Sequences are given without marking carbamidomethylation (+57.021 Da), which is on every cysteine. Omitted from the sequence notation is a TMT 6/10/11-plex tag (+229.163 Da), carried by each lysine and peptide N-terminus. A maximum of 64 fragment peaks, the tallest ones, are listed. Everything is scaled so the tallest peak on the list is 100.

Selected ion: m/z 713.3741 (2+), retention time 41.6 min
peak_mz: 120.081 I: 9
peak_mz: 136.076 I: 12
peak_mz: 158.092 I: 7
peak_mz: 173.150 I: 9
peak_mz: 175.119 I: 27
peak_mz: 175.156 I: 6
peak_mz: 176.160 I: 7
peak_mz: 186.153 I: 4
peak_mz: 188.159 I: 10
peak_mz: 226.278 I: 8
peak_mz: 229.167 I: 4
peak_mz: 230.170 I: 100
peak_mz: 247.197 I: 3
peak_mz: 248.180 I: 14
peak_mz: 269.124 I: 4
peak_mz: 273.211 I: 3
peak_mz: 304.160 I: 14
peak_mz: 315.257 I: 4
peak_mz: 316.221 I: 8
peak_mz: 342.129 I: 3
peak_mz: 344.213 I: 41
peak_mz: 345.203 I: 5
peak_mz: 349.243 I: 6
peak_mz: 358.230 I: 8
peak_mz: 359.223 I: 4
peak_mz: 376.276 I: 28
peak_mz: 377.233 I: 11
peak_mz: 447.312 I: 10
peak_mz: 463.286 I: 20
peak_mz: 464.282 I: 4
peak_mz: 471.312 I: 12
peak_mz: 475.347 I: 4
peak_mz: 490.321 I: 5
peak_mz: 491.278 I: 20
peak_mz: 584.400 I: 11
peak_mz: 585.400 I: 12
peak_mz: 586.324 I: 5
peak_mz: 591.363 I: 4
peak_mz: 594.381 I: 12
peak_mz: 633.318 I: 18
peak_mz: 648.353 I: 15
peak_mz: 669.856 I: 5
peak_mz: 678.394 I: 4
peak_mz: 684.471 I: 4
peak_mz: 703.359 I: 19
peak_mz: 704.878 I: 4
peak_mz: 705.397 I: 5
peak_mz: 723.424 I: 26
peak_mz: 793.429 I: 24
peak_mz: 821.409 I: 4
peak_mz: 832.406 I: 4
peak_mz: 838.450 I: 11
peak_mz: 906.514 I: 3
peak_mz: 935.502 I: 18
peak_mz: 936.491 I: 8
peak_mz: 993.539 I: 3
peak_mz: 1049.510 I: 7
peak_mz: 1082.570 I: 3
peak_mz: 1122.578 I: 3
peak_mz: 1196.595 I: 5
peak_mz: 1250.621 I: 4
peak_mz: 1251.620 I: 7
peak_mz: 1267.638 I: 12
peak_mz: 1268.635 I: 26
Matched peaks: 175.119 [y1]; 304.160 [y2]; 633.318 [y5]; 1049.510 [y9]; 377.233 [b1]; 490.321 [b2]; 591.363 [b3]; 678.394 [b4]; 793.429 [b5]; 906.514 [b6]; 993.539 [b7]; 1122.578 [b8]; 1251.620 [b9]; 158.092 [y1-NH3]; 349.243 [a1]; 120.081 [F immonium]; 230.170 [tag ion]
Peptide matches:
#1 FLTSDISEER | very strong
Modified residues: only the fixed ones | Calculated mass: 1424.7350 Da | Matched intensity: 35% | Bonds covered: 9 of 9 | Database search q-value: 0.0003 | From protein: Uncharacterized protein C5orf34 (C5orf34, Q96MH7) | Position in protein: 280-289 | Species: Homo sapiens | Precursor neutral mass: 1424.734 Da | Residues the ladder does not order: none

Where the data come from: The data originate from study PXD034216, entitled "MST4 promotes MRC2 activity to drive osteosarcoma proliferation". Sample organism: Homo sapiens. Conditions of this sample: strain: SaOS-2; material: osteosarcoma cells; tmt mix: MST4 overexpression and empty vector control, three replicates each. Cleaved with trypsin. Fragmentation was carried out by HCD, with Orbitrap Fusion as the instrument.